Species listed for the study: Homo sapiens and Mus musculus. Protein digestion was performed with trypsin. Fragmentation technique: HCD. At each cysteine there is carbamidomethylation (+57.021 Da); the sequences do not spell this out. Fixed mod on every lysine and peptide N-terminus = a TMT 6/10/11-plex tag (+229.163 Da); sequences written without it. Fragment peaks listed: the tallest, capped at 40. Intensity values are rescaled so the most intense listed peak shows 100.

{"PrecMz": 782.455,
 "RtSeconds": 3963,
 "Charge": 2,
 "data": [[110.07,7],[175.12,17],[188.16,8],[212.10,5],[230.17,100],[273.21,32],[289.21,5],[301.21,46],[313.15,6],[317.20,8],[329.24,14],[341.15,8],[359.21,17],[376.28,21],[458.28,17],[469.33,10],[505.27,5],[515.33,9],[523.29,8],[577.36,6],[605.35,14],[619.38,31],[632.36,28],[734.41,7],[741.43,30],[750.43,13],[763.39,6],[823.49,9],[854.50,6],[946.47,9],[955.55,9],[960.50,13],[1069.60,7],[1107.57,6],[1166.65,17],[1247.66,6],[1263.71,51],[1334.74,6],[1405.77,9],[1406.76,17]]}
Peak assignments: 175.12: y1 +R; 515.33: y4 +NLL; 741.43: y6 +PE; 854.50: y7 +L; 955.55: y8 +T; 1069.60: y9 +N; 1166.65: y10 +P; 1263.71: y11 +P; 632.36: y11^2; 301.21: b1 +A; 823.49: b6; 273.21: a1; 212.10: int. PN; 313.15: int. PNT; 341.15: int. PEN; 523.29: int. PPNTL; 230.17: intact tag
Interpretation: APPNTLPENLLR
ID confidence: confident
Mods: only the fixed ones | Explained intensity: 60% | Bonds covered: 8 of 11 | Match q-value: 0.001 | Protein match: Histone-lysine N-methyltransferase MECOM (Mecom, P14404) | Location: 897-908 | Protein's organism: Mus musculus | Observed mass: 1562.895 Da | Stretches of unproven order: P7-E8, N9-L11